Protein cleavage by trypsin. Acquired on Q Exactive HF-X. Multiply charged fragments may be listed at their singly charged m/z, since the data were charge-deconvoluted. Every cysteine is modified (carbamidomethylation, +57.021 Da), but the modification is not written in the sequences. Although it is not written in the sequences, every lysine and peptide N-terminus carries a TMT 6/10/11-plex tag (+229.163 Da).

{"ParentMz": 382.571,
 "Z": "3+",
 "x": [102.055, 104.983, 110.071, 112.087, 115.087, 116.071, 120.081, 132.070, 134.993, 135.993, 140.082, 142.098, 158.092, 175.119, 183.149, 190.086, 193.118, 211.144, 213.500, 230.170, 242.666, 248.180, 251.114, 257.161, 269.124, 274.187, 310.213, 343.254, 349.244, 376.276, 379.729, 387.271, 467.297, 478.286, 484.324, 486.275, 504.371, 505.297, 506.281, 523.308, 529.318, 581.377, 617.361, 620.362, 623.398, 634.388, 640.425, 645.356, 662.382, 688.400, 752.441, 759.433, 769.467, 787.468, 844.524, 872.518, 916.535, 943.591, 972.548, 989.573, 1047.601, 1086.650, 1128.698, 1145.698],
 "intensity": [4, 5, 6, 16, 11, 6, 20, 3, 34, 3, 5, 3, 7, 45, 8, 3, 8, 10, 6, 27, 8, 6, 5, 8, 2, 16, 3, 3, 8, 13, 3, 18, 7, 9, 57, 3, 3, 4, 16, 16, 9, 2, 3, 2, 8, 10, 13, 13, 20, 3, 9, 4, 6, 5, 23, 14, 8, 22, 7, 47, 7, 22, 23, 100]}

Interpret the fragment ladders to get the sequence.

A neutral mass of 1144.691 Da follows from the precursor at m/z 382.571 with charge 3+.

The y ions, taken from the C-terminus, build up from water plus a proton (19.018):
y1 175.119: +156.101 = R
y2 274.187: +99.068 = V
y3 387.271: +113.084 = L/I
y4 484.324: +97.053 = P
y5 640.425: +156.101 = R
y6 769.467: +129.042 = E
Spacing between the final y ion and MH+: 376.23 = F with the terminal +229.16

Starting from a proton (1.007), the b series reads from the N-terminus:
b2 506.281: +505.274 = a gap, perhaps E + F, after taking off the terminal +229.16
b3 662.382: +156.101 = R
b4 759.433: +97.051 = P
b5 872.518: +113.085 = L/I
MH+ minus water minus the last b ion: 255.17 = a gap, perhaps R + V

The match is the peptide FERPLVR. Its calculated mass is 1144.692 Da. The mass differences alone cannot distinguish L from I.

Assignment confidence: 0.99
Peak assignments:
m/z 102.055: immonium E
m/z 112.087: immonium R-NH3
m/z 120.081: immonium F
m/z 158.092: y1-NH3
m/z 175.119: y1
m/z 230.170: whole tag
m/z 242.666: y4²⁺
m/z 257.161: y2-NH3
m/z 274.187: y2
m/z 310.213: internal PLV
m/z 349.244: a1
m/z 387.271: y3
m/z 467.297: y4-NH3
m/z 478.286: a2
m/z 484.324: y4
m/z 506.281: b2
m/z 623.398: y5-NH3
m/z 634.388: a3
m/z 640.425: y5
m/z 645.356: b3-NH3
m/z 662.382: b3
m/z 752.441: y6-NH3
m/z 759.433: b4
m/z 769.467: y6
m/z 844.524: a5
m/z 872.518: b5
m/z 1145.698: parent